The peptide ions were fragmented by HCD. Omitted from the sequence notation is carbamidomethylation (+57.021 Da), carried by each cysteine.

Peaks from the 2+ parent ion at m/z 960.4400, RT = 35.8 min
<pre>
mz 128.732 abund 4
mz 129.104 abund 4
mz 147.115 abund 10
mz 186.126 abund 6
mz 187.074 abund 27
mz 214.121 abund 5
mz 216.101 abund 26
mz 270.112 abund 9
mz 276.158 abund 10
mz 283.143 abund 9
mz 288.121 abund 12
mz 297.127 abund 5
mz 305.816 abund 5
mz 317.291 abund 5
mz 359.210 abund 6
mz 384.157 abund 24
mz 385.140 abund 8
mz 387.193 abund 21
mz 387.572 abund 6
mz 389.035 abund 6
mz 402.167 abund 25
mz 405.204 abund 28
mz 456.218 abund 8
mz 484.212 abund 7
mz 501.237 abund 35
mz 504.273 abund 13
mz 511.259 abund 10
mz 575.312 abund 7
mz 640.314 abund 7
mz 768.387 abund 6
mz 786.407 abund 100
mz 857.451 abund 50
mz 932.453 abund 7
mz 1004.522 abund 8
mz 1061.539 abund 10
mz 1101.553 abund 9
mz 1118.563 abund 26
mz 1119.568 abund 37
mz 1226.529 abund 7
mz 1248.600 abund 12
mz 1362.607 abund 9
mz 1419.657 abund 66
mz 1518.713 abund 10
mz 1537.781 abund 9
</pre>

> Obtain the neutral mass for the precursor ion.
1918.865 Da, i.e. (m/z − 1.00728) × 2.

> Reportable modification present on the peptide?
No.

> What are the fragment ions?
y5 at 575.312; y7 at 786.407; y8 at 857.451; y9 at 1004.522; y10 at 1061.539; y11 at 1118.563; y14 at 1419.657; y15 at 1518.713; b2 at 187.074; b3 at 288.121; b4 at 402.167; b5 at 501.237; y7-H2O at 768.387; b3-H2O at 270.112; b4-H2O at 384.157; b4-NH3 at 385.140; b5-NH3 at 484.212; int NV-CO at 186.126; int NV at 214.121; int TN at 216.101; int APN at 283.143

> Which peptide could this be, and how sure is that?
DATNVGDEGGFAPNILENS (very strong)

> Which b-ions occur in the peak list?
b2, b3, b4 and b5.

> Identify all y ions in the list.
y5, y7, y8, y9, y10, y11, y14 and y15.

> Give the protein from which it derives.
Gamma-enolase (ENO2, P09104), residues 203 to 221.

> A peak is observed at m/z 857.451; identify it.
The m/z 857.451 peak is y8, meaning the last 8 residues (APNILENS), charge 1+.